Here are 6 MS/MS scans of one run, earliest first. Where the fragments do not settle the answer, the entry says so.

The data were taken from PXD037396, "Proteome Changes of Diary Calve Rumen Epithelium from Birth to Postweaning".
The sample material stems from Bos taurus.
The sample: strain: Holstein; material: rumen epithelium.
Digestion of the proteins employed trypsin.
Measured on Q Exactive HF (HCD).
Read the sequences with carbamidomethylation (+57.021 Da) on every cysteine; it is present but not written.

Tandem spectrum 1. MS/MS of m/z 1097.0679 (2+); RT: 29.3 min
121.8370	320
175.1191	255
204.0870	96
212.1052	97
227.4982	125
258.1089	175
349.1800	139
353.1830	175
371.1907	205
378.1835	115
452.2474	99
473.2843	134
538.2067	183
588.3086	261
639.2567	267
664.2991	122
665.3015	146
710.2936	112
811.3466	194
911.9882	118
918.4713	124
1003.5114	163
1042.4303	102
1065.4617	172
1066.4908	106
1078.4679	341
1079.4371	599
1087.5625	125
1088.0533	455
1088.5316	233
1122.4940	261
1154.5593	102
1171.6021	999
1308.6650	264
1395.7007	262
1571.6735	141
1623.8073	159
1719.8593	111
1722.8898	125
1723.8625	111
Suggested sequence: EQIVVDLSHPGVSKDDQVAR selected as M+1 (prob. 0.99)
Peak annotations:
175.1191 → y1 +R
473.2843 → y4 +QVA
588.3086 → y5 +D
918.4713 → y8 +SKD
1171.6021 → y11 +PGV
1308.6650 → y12 +H
1395.7007 → y13 +S
1623.8073 → y15 +DL
1722.8898 → y16 +V
258.1089 → b2 +EQ
371.1907 → b3 +I
1719.8593 → b16
353.1830 → b3-H2O
452.2474 → b4-H2O
1003.5114 → b9-H2O
1087.5625 → parent-H2O++
1088.0533 → parent-NH3++

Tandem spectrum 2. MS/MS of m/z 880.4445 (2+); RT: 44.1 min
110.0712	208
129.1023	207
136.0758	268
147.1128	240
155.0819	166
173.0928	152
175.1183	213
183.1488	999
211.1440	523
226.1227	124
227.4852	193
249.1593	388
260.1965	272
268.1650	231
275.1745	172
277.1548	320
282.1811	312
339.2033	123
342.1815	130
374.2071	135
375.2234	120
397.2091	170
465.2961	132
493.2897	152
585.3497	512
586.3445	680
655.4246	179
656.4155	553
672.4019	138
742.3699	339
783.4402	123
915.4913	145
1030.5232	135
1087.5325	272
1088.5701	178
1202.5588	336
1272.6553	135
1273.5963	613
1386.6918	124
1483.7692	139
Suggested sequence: PGLALQDAQDLYAAGEK (prob. 0.45)
Peak annotations:
147.1128 → y1 +K
155.0819 → b2 +PG
268.1650 → b3 +L
339.2033 → b4 +A
129.1023 → y1-H2O
136.0758 → Y immonium

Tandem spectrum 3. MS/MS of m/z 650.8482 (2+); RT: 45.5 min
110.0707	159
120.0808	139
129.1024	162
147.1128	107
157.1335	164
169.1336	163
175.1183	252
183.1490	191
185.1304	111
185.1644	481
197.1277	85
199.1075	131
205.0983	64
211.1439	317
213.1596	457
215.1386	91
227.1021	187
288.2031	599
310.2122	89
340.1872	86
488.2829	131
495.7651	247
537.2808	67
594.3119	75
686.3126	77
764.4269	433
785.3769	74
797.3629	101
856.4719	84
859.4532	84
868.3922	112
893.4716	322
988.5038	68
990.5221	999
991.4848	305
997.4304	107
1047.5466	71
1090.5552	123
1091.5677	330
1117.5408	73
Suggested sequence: KKDYEVDLLR, carrying a sodium ion in place of a proton (+21.982 Da) at an undetermined site (prob. 0.40)
Peak annotations:
175.1183 → y1 +R
288.2031 → y2 +L
686.3126 → b5
785.3769 → b6 +V

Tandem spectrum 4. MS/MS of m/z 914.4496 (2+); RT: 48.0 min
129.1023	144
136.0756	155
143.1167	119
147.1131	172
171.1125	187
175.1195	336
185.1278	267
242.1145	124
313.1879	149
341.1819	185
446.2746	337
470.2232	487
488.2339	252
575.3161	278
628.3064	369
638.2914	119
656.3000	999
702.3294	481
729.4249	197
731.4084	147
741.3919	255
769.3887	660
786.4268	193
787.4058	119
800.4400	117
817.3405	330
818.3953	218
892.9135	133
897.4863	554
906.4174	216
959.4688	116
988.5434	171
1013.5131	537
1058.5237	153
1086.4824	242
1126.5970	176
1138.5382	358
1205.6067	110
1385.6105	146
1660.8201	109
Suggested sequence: KTGQAPGFSYTDANKN[Deamidated]K (prob. 0.40) / KTGQAPGFSYTDAN[Deamidated]KNK (prob. 0.05)
Same sequence; the site is what is uncertain.
Peak annotations under the best match:
147.1131 → y1 +K
575.3161 → y5
787.4058 → b8
1138.5382 → b11 +SYT
129.1023 → y1-H2O
769.3887 → b8-H2O
136.0756 → Y immonium

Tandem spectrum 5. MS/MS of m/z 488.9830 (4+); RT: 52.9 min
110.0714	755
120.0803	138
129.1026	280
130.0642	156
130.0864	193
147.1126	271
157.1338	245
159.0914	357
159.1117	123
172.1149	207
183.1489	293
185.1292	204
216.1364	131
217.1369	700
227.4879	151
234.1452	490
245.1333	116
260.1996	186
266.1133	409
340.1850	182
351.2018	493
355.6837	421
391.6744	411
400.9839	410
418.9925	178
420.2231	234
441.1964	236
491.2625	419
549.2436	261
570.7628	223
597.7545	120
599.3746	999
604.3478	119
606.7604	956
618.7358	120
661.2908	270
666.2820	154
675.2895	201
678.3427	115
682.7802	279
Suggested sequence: MIALSIDSVEDHLAWSK and a calcium ion in place of two protons (+37.947 Da), position not fixed by the fragments (prob. 0.40)
Peak annotations:
147.1126 → y1 +K
234.1452 → y2 +S
420.2231 → y3 +W
491.2625 → y4 +A
604.3478 → y5 +L
245.1333 → b2 +MI
675.2895 → b12++
129.1026 → y1-H2O
130.0864 → y1-NH3
216.1364 → y2-H2O
666.2820 → b12-H2O++
217.1369 → a2
110.0714 → H immonium
159.0914 → W immonium

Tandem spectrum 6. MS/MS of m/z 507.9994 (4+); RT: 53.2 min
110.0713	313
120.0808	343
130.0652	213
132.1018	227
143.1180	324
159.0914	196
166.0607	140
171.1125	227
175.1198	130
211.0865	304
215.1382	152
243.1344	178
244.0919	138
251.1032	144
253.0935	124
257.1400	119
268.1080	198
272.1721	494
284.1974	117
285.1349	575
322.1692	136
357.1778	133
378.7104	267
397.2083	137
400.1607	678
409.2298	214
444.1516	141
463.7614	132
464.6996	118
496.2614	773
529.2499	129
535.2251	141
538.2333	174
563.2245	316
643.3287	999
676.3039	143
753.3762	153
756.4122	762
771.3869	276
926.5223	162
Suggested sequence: FHDYLGD[Dehydrated]SWGILFSHPR (prob. 0.45) / FHDYLGDS[Dehydrated]WGILFSHPR (prob. 0.40)
Same sequence; the site is what is uncertain.
Peak annotations under the best match:
175.1198 → y1 +R
272.1721 → y2 +P
409.2298 → y3 +H
496.2614 → y4 +S
643.3287 → y5 +F
322.1692 → y5++
756.4122 → y6 +L
378.7104 → y6++
926.5223 → y8 +GI
463.7614 → y8++
285.1349 → b2 +FH
400.1607 → b3 +D
563.2245 → b4 +Y
676.3039 → b5 +L
257.1400 → a2
535.2251 → a4
143.1180 → LG-CO internal
171.1125 → LG internal
253.0935 → HD internal
284.1974 → GIL internal
110.0713 → H immonium
120.0808 → F immonium
159.0914 → W immonium